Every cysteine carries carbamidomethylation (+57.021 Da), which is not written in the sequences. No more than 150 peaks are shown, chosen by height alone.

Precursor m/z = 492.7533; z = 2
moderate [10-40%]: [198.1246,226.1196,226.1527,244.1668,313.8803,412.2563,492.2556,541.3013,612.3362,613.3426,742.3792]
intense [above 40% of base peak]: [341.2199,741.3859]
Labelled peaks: 244.1668 -> y2 +PK, 341.2199 -> y3 +P, 412.2563 -> y4 +A, 541.3013 -> y5 +E, 612.3362 -> y6 +A, 741.3859 -> y7 +E, 226.1196 -> b3-H2O, 613.3426 -> y6 iso1
Putative peptide: GSVEAEAPPK, probability 99%
Modified residues: none | Error: -0.3 ppm | Intensity explained: 80% | Cleavages seen: 6 of 9 | Organism: Hypsibius exemplaris | Order not shown by the fragments: G1-V3, P9-K10

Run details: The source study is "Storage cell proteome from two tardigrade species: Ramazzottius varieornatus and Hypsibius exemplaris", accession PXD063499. Species in the dataset: Ramazzottius varieornatus and Hypsibius exemplaris. The sample: material: storage cells; treatment: starved 48 h. Peptides were generated by digestion with trypsin. The spectra come from Orbitrap Exploris 480, and fragmentation was by HCD.